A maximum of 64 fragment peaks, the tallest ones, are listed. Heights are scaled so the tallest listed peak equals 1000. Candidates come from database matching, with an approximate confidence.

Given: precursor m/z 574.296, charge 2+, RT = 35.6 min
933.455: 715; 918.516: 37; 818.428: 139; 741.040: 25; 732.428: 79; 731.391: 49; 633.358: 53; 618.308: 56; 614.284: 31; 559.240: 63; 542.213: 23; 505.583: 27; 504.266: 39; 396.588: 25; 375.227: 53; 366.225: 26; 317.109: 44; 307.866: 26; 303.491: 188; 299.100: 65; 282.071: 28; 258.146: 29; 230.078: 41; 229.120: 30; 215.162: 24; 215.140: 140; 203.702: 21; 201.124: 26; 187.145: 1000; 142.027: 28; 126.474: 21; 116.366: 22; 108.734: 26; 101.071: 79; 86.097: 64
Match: TIDSLNEVEK
Conf.: secure
Also possible: none found
PTMs: none
Elemental formula: C48H82N12O20
Backbone bonds with an ion: 6 of 9
Protein's organism: Drosophila melanogaster
Residues whose order the peaks leave open: T1-I2, V8-K10
Annotation: 187.145 [a2], 933.455 [y8], 215.140 [b2], 818.428 [y7], 86.097 [immonium L/I], 618.308 [y5], 375.227 [y3], 731.391 [y6], 504.266 [y4], 229.120 [internal ID], 258.146 [y2-H2O], 201.124 [internal SL]

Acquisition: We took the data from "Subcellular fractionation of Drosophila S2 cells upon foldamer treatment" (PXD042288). Sample origin: Drosophila melanogaster. Sample details: material: cultured cells; medium: Schneider's Drosophila medium; time: 48 h. Peptides were produced with trypsin as the protease. Instrument used: Q Exactive HF. Fragmentation used: HCD.